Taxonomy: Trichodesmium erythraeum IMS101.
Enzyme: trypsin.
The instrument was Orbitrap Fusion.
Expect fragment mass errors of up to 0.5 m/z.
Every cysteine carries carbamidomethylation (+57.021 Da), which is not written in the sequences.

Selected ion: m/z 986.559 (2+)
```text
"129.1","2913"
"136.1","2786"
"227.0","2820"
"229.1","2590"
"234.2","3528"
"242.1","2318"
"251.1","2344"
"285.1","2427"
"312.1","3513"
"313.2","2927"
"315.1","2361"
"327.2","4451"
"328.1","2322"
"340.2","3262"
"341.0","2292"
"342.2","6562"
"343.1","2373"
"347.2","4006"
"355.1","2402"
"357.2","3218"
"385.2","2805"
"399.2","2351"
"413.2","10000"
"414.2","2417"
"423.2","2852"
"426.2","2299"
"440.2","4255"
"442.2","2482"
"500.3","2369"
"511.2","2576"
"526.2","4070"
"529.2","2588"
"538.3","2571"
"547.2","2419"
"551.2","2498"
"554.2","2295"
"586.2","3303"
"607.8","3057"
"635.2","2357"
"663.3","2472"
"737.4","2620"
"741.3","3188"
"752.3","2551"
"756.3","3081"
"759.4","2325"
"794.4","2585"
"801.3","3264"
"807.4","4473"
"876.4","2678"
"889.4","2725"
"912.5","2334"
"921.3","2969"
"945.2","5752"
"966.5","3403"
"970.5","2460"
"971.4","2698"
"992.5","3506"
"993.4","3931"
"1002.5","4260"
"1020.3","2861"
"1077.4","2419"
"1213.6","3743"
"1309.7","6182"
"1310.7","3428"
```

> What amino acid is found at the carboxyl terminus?
Lysine, symbol K.

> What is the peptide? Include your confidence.
DLLAIHPEIPNLDAILSK
Confidence: near certain, 99%
Close rivals: none

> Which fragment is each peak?
129.1 (y1-H2O); 229.1 (b2); 234.2 (y2); 342.2 (b3); 347.2 (y3); 385.2 (a4); 413.2 (b4); 414.2 (b4+i); 442.2 (y4-H2O); 526.2 (b5); 663.3 (b6); 759.4 (y7); 889.4 (b8); 970.5 (y9); 1002.5 (b9); 1213.6 (b11); 1309.7 (y12); 1310.7 (y12+i)